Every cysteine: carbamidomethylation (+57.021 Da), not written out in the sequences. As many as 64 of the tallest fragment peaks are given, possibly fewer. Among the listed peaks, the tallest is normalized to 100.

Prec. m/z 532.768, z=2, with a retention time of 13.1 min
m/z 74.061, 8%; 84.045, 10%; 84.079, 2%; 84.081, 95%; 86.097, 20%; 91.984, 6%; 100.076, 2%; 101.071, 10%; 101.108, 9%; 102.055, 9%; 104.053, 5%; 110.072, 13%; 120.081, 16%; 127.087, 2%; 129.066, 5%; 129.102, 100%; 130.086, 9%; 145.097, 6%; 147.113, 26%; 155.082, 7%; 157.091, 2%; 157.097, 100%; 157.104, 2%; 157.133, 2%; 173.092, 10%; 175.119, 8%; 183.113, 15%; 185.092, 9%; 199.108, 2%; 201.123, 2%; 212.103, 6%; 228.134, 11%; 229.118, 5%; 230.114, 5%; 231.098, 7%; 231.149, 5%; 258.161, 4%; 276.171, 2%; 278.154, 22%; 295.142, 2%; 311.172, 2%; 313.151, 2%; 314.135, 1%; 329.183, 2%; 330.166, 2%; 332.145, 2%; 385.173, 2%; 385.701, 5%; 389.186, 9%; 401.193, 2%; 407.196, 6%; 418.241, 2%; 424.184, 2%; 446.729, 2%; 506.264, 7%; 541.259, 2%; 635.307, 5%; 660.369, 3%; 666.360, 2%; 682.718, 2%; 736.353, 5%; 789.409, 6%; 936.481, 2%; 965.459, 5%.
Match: VGATTEVEMK
Conf.: confident
Molecular formula: C44H77N11O17S; Source protein: Chaperonin GroEL (groL, A0ABD4KMS5); Position in protein: 381-390; Species: Vibrio anguillarum
Peak labels: 157.097 (b2); 129.102 (a2); 84.081 (Imm-K-NH3); 147.113 (y1); 278.154 (y2); 228.134 (b3); 101.071 (int(GA-CO)); 173.092 (int(AT)); 84.045 (Imm-E-H2O); 130.086 (y1-NH3); 101.108 (Imm-K); 389.186 (y3-H2O); 102.055 (Imm-E); 74.061 (Imm-T); 506.264 (y4); 155.082 (int(AT-H2O)); 231.098 (int(TE)); 212.103 (int(GAT-H2O)); 407.196 (y3); 145.097 (int(AT-CO)); 129.066 (int(GA)); 229.118 (int(EV)); 736.353 (y6); 635.307 (y5); 965.459 (y9); 104.053 (Imm-M); 230.114 (int(GAT)); 330.166 (int(TEV)); 311.172 (b4-H2O); 329.183 (b4); 541.259 (b6-H2O); 201.123 (int(EV-CO)); 332.145 (int(TTE)); 314.135 (int(TTE-H2O))

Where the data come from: Taxon: Vibrio anguillarum. Cultures in LB with 2% salt (LBs20) at 25°C harvested at several OD600 values or grown in M9va with salmon serum; pellet and secretome separated, bead homogenization, TCA precipitation, trypsin digestion, nanoLC-MS/MS on Ultimate 3000 with Q Exactive. Enzymatic digestion was performed using trypsin. MS2 spectra: HCD, acquired on Q Exactive.